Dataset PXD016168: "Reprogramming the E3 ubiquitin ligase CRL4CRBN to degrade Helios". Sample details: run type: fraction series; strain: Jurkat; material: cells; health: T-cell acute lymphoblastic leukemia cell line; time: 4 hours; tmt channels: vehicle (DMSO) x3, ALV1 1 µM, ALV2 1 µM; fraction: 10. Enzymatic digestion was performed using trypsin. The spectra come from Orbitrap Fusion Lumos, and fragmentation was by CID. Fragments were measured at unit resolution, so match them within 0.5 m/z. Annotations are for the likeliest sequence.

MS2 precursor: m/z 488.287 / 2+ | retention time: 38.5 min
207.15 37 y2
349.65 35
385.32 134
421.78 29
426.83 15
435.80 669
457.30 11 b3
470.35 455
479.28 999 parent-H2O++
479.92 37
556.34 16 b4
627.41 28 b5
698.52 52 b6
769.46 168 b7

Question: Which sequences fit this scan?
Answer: [TMT6plex]-VGAVAAATS [99%]

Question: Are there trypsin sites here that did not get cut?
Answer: There are none.

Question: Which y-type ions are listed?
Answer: y2.

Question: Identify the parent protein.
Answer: Polyadenylate-binding protein 4 (PABPC4, Q13310), residues 636 to 644.